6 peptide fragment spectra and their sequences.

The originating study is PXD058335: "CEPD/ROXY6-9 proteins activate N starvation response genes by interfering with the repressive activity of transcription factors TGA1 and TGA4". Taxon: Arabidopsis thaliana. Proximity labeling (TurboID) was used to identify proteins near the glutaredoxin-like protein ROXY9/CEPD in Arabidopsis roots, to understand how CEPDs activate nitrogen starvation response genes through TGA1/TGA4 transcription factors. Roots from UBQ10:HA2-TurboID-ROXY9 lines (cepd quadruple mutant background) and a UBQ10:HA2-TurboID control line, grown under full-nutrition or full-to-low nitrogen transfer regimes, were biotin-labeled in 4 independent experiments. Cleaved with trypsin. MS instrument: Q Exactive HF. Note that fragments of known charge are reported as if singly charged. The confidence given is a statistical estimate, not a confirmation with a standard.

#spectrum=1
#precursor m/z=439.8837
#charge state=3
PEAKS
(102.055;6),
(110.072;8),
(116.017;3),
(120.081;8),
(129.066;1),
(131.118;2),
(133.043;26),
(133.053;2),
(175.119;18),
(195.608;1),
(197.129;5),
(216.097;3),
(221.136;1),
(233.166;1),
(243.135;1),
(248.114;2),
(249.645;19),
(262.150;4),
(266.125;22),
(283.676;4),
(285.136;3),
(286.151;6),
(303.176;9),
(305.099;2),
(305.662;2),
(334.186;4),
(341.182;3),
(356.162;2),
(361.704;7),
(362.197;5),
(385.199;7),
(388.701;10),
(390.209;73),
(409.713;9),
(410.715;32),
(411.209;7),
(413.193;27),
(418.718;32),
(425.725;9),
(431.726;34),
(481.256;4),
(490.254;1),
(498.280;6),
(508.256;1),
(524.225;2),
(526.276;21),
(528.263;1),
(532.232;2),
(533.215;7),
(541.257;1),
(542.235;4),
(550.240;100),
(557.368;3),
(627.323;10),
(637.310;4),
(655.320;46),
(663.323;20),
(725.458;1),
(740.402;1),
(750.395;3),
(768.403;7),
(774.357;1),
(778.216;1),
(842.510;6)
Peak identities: Imm-E (102.055); Imm-H (110.072); Imm-F (120.081); b2 (129.066); Imm-C(cam) (133.043); y1 (175.119); y3^2 (195.608); internal SQ (216.097); internal IE (243.135); b3-H2O (248.114); b3 (266.125); internal HF (285.136); y2-NH3 (286.151); y2 (303.176); a4 (385.199); y3 (390.209); b4 (413.193); a5 (498.280); b5 (526.276); y4-H2O (532.232); y4-NH3 (533.215); y4 (550.240); a6 (627.323); b6-H2O (637.310); b6 (655.320); y5 (663.323); b7-H2O (750.395); b7 (768.403); y6-H2O (774.357)
Suggested sequence: GAHFIELC[+57.0215]SQR
ID confidence: secure, 99%
Formula: C56H88N18O17S | Precursor error: -0.2 ppm | Explained intensity: 67% | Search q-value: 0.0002

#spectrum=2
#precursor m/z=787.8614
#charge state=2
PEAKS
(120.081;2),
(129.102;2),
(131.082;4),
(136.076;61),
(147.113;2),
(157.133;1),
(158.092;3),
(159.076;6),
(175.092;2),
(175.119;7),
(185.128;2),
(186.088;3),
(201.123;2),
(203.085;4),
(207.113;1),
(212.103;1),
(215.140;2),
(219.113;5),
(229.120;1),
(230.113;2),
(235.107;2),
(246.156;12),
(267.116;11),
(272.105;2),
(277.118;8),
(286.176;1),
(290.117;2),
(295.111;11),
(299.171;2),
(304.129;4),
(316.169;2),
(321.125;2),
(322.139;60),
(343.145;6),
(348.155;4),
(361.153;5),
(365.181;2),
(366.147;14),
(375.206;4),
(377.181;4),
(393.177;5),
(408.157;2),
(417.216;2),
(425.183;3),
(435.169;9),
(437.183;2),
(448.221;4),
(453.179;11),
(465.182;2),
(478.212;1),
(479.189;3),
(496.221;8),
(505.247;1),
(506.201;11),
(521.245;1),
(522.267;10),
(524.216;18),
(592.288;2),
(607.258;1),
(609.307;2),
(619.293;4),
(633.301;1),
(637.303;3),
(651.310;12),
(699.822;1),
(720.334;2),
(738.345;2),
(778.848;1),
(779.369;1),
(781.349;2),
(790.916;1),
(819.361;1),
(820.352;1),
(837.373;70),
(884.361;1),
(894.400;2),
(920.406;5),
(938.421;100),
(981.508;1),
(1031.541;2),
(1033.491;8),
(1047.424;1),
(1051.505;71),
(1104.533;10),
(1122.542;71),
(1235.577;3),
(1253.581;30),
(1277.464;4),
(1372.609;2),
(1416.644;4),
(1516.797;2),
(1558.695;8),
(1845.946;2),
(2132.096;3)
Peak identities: Imm-F (120.081); a2 (131.082); Imm-Y (136.076); internal AL-CO (157.133); y1-NH3 (158.092); b2 (159.076); internal MA-CO (175.092); y1 (175.119); internal AL (185.128); internal MA (203.085); internal AY-CO (207.113); internal LT (215.140); internal AY (235.107); y2 (246.156); internal YM-CO (267.116); internal EF (277.118); internal ALT (286.176); internal YM (295.111); b3-H2O (304.129); internal MAL (316.169); b3 (322.139); internal FEA (348.155); internal AYM (366.147); internal MALT (417.216); a4 (425.183); b4-H2O (435.169); internal AYMA (437.183); b4 (453.179); a5 (496.221); b5-H2O (506.201); y4 (522.267); b5 (524.216); a6 (609.307); b6-H2O (619.293); y5-H2O (633.301); b6 (637.303); y5 (651.310); y12-H2O^2 (699.822); b7-H2O (720.334); b7 (738.345); p-H2O^2 (778.848); y7-H2O (819.361); y7-NH3 (820.352); y7 (837.373); y8-H2O (920.406); y8 (938.421); y9-H2O (1033.491); y9 (1051.505); y10-H2O (1104.533); y10 (1122.542); y11-H2O (1235.577); y11 (1253.581); y12 (1416.644)
Suggested sequence: SAYMALTGEEFEAR
ID confidence: secure, 99%
Formula: C68H103N17O24S | Precursor error: -0.0 ppm | Explained intensity: 87% | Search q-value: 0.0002

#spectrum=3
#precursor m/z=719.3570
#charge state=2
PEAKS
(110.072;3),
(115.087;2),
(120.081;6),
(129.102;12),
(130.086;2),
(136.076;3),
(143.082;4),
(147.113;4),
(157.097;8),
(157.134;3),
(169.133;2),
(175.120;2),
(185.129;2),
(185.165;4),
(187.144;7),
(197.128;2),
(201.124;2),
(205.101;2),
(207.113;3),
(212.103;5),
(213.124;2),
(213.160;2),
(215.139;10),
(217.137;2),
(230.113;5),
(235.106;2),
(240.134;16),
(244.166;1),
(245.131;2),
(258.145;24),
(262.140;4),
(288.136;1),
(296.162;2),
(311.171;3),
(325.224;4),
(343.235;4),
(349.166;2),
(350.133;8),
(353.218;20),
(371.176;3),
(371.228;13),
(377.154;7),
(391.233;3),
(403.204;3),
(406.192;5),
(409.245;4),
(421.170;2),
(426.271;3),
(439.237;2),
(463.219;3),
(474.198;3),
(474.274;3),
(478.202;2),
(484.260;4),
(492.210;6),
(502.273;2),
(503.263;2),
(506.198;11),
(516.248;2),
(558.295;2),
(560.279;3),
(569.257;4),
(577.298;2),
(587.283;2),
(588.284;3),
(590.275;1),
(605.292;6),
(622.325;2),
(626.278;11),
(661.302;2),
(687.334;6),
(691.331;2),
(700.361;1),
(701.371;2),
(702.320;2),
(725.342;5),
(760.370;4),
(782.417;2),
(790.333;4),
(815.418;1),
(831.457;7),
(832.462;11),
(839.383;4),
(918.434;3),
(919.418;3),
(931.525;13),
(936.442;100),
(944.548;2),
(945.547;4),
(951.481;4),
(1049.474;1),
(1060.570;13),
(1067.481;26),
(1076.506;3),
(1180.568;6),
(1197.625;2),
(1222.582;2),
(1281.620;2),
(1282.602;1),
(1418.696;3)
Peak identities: a2 (129.102); y1-NH3 (130.086); Imm-Y (136.076); y1 (147.113); b2 (157.097); internal TL-CO (187.144); internal TL-H2O (197.128); internal VT (201.124); internal PN (212.103); internal TL (215.139); internal LM-CO (217.137); b3-H2O (240.134); internal LM (245.131); b3 (258.145); y2 (262.140); internal PNV (311.171); a4 (343.235); b4-H2O (353.218); b4 (371.228); y4 (406.192); a5 (474.274); b5-H2O (484.260); b5 (502.273); y5 (569.257); y6 (626.278); y7 (725.342); y8 (839.383); y9-H2O (918.434); y9-NH3 (919.418); y9 (936.442); y10-H2O (1049.474); y10 (1067.481); y11 (1180.568); y12 (1281.620)
Suggested sequence: GVTLMPNVGYGSDK
ID confidence: secure, 99%
Formula: C62H100N16O21S | Precursor error: +1.7 ppm | Explained intensity: 58% | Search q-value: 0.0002

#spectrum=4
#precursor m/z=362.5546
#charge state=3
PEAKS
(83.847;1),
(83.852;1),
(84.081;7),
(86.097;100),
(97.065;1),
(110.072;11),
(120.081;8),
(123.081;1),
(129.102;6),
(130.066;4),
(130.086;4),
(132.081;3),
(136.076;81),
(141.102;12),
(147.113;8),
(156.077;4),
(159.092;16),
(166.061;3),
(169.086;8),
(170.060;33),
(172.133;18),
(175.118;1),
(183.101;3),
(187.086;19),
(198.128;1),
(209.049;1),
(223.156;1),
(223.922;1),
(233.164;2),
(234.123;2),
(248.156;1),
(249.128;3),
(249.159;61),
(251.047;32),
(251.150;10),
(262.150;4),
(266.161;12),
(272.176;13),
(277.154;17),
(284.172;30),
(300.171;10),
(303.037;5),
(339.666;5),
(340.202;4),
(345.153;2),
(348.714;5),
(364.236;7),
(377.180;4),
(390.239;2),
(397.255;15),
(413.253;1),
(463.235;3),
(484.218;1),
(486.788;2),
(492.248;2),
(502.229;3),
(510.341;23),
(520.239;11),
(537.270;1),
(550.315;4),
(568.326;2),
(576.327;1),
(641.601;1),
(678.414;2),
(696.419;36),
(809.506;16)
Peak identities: Imm-K-NH3 (84.081); Imm-L/I (86.097); Imm-H (110.072); y1-H2O (129.102); y1-NH3 (130.086); Imm-Y (136.076); y1 (147.113); Imm-W (159.092); internal IH-CO (223.156); a2 (249.159); internal IH (251.150); y2-H2O (266.161); internal LW-CO (272.176); b2 (277.154); y2 (284.172); internal LW (300.171); y5-NH3^2 (340.202); y5^2 (348.714); internal LIH (364.236); b3 (390.239); y3 (397.255); internal LWL (413.253); internal YLW (463.235); y7^2 (486.788); y4 (510.341); internal WLIH (550.315); y5 (696.419); y6 (809.506)
Suggested sequence: LYLWLIHK
ID confidence: probable, 85%
Close rivals: LYIWLIHK, outside chance, 10%
Formula: C56H84N12O10 | Precursor error: -1.3 ppm | Explained intensity: 71% | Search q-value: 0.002

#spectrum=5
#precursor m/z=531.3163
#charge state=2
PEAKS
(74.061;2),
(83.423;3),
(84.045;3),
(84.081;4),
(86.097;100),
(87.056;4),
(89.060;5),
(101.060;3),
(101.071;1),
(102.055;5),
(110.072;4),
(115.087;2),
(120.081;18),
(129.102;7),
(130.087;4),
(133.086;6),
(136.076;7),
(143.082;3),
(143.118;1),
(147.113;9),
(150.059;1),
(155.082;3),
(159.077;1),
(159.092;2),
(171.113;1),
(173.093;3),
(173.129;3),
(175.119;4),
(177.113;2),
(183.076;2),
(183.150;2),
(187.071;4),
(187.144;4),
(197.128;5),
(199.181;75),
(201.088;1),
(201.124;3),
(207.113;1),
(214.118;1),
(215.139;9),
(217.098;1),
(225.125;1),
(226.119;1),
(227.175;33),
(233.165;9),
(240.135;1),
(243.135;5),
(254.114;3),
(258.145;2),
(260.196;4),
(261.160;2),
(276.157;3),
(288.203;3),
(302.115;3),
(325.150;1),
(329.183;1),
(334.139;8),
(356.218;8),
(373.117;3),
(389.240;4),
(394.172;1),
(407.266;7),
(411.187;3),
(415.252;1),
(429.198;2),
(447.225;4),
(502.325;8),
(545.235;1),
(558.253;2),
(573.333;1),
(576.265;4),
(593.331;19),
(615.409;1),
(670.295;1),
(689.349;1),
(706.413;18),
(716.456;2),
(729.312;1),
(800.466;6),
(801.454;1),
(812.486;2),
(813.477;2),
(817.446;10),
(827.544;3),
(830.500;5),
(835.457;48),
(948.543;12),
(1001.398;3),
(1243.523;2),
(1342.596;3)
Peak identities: Imm-E-H2O (84.045); Imm-K-NH3 (84.081); Imm-L/I (86.097); Imm-E (102.055); Imm-F (120.081); y1-H2O (129.102); y1-NH3 (130.087); internal IG-CO (143.118); y1 (147.113); internal GE-CO (159.077); internal IG (171.113); internal GE (187.071); a2 (199.181); internal LE-CO (215.139); internal LE-H2O (225.125); b2 (227.175); internal FI-CO (233.165); internal LE (243.135); y2 (260.196); internal FI (261.160); internal GEF (334.139); b3 (356.218); y3 (407.266); internal EIGE (429.198); internal IGEF (447.225); y5 (593.331); y6 (706.413); y7-H2O (817.446); y7 (835.457); y8 (948.543)
Suggested sequence: LLEIGEFIK
ID confidence: secure, 99%
Formula: C51H84N10O14 | Precursor error: +1.1 ppm | Explained intensity: 73% | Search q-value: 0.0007

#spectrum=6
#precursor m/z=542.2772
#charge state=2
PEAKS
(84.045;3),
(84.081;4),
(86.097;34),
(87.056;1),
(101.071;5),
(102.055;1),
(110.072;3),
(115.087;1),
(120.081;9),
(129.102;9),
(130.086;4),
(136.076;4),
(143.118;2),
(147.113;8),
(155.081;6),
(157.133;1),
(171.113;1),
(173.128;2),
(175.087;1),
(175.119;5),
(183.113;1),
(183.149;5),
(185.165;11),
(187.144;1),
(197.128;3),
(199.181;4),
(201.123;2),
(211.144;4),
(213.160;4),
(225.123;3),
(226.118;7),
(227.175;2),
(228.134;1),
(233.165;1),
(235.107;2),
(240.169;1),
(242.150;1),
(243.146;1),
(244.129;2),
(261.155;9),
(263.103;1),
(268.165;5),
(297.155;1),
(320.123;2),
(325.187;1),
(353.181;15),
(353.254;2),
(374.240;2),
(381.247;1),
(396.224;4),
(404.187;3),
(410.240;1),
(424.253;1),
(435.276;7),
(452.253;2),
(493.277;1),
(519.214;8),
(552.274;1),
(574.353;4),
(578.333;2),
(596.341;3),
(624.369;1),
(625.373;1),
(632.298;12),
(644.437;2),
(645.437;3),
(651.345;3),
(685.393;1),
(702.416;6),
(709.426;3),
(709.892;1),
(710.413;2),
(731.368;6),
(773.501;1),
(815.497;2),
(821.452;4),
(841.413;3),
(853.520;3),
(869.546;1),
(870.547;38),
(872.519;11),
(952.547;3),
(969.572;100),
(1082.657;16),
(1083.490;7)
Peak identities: a1 (84.045); Imm-L/I (86.097); Imm-N (87.056); Imm-Q (101.071); y1 (175.119); a2 (197.128); b2 (225.123); a3 (325.187); b3 (353.181); y3 (404.187); a4 (424.253); b4 (452.253); y4 (519.214); y5 (632.298); y6 (731.368); y7-H2O (841.413)
Suggested sequence: [-17.0265]-QIQVIDNDR
ID confidence: secure, 99%
Formula: C45H74N14O17 | Precursor error: +3.9 ppm | Explained intensity: 23% | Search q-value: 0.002